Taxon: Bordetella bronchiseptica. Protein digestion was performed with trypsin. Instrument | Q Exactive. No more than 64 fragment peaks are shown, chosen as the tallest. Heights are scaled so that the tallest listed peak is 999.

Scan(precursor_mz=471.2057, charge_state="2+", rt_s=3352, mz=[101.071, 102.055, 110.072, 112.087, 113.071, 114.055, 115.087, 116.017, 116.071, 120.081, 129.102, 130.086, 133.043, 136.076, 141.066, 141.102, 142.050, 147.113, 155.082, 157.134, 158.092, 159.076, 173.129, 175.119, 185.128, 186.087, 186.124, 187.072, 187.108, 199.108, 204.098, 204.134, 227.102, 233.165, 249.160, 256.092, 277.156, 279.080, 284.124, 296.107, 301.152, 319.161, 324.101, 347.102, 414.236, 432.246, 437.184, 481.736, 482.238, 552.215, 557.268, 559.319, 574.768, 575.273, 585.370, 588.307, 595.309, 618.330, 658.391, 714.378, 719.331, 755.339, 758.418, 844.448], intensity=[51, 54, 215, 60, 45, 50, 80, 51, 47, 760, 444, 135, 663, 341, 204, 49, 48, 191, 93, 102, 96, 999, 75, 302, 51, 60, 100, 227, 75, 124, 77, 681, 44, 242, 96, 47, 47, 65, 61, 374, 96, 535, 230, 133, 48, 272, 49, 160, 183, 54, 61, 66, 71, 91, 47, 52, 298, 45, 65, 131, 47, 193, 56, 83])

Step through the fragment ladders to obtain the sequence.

At charge 2+, a precursor m/z of 471.2057 gives a neutral mass of 940.397 Da.

y series, C-terminal residue first, counted from water plus a proton (19.018):
y1 147.113: +128.095 = K
y2 204.134: +57.021 = G
y3 319.161: +115.027 = D
y4 432.246: +113.085 = L/I
y5 595.309: +163.063 = Y
y6 755.339: +160.030 = C(+57.02)
Intact peptide (MH+) less the final y ion: 186.07 = possibly W, or A + D, or E + G

The b ladder begins at 1.007 (a proton) and is read from the N-terminus:
b? 187.072: +186.065 = possibly W, or A + D, or E + G
b? 347.102: +160.030 = C(+57.02)

These singly charged ions give only part of the sequence: {186.065}C(cam)YLDGK. Read L as L or I.

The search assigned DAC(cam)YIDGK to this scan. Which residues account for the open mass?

186.065 = DA (calculated 186.064)
Total: 940.396 Da calculated, 940.397 Da from the precursor.

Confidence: 0.99
Fragment ions:
147.113  y1
204.134  y2
319.161  y3
432.246  y4
595.309  y5
755.339  y6
187.072  b2
347.102  b3
129.102  y1-H2O
130.086  y1-NH3
186.124  y2-H2O
187.108  y2-NH3
301.152  y3-H2O
414.236  y4-H2O
159.076  a2
437.184  internal C(cam)YI
552.215  internal C(cam)YID
133.043  imm(C(cam))
136.076  imm(Y)